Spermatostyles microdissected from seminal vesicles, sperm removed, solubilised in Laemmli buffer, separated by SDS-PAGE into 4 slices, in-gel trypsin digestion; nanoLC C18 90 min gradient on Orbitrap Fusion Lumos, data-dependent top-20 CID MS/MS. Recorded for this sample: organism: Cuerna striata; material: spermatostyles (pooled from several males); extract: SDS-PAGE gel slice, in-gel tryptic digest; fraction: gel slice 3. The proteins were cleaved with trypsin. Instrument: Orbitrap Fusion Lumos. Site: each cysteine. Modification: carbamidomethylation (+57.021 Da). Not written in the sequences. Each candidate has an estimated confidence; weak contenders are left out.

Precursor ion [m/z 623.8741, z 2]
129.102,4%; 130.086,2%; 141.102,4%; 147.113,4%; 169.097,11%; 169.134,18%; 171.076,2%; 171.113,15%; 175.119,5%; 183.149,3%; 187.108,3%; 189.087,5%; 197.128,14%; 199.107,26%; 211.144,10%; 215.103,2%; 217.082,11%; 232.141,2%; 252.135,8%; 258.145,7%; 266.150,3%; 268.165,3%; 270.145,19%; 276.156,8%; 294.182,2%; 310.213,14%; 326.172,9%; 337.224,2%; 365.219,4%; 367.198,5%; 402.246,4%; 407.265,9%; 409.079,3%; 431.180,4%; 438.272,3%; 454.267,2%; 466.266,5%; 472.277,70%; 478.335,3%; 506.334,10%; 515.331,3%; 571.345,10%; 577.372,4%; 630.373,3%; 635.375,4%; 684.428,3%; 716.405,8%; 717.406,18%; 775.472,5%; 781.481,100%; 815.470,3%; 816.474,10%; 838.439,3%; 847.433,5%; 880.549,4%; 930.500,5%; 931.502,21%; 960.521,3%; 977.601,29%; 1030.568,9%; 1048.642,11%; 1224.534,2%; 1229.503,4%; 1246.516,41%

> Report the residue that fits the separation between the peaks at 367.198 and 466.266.
A gap of 99.068 fits valine (V), residue mass 99.068.

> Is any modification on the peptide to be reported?
No modification to report.

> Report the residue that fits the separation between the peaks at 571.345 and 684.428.
The peaks are 113.083 apart, matching leucine or isoleucine (L/I) with residue mass 113.084.

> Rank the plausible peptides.
TPAPVPLVPVEK
Chance of being right: 99%

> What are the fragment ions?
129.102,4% y1-H2O; 130.086,2% y1-NH3; 141.102,4% int PA-CO; 147.113,4% y1; 169.097,11% int PA; 169.134,18% int PV-CO; 171.076,2% ?; 171.113,15% a2; 175.119,5% ?; 183.149,3% int PL-CO; 187.108,3% ?; 189.087,5% ?; 197.128,14% int PV; 199.107,26% b2; 211.144,10% int PL; 215.103,2% ?; 217.082,11% ?; 232.141,2% ?; 252.135,8% b3-H2O; 258.145,7% y2-H2O; 266.150,3% int PAP; 268.165,3% int APV; 270.145,19% b3; 276.156,8% y2; 294.182,2% int PVP; 310.213,14% int VPL; 326.172,9% int PVE; 337.224,2% ?; 365.219,4% int PAPV; 367.198,5% b4; 402.246,4% ?; 407.265,9% int PVPL; 409.079,3% ?; 431.180,4% ?; 438.272,3% a5; 454.267,2% y4-H2O; 466.266,5% b5; 472.277,70% y4; 478.335,3% ?; 506.334,10% int PVPLV; 515.331,3% ?; 571.345,10% y5; 577.372,4% ?; 630.373,3% ?; 635.375,4% int PLVPVE; 684.428,3% y6; 716.405,8% ?; 717.406,18% ?; 775.472,5% b8; 781.481,100% y7; 815.470,3% ?; 816.474,10% ?; 838.439,3% ?; 847.433,5% ?; 880.549,4% y8; 930.500,5% ?; 931.502,21% ?; 960.521,3% ?; 977.601,29% y9; 1030.568,9% ?; 1048.642,11% y10; 1224.534,2% ?; 1229.503,4% ?; 1246.516,41% ?
Likely also present: TDVDVSNLGIGR [z=2] - y1 175.119, b2 217.082, y2 232.141, y4 402.246, b4 431.180, y5 515.331, y7 716.405, y8 815.470, y9 930.500